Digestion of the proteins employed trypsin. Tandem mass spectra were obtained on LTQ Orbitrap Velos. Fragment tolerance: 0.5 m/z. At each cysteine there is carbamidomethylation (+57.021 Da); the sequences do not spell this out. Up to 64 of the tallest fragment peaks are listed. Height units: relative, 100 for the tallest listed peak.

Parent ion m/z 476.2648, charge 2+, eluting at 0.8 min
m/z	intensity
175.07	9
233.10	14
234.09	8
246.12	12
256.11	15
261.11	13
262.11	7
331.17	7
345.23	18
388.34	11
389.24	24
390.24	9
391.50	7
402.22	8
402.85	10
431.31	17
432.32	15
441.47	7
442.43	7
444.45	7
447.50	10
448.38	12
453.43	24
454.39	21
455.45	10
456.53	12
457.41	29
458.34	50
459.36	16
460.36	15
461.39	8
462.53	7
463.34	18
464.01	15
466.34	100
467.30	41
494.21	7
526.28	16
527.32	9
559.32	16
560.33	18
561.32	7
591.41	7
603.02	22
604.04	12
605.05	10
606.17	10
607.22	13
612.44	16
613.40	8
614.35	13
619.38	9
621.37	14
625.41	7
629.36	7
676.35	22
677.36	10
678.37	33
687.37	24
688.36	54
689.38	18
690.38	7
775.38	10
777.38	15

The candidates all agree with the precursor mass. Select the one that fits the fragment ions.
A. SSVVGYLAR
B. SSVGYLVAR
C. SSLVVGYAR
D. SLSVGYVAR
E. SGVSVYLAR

B; SSVGYLVAR.

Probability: 99%
Fragment assignments: y3 +VAR = 345.23 | y4 +L = 458.34 | y5 +Y = 621.37 | y6 +G = 678.37 | y7 2+ +V = 389.24 | b4 = 331.17 | b5 +Y = 494.21 | b6 +L = 607.22 | b3-H2O = 256.11 | b7-H2O = 688.36 | b2 or y1 = 175.07 | y2 or a3 = 246.12 | b8 or y7 = 777.38 | y4 isotope = 459.36 | b7-H2O isotope = 689.38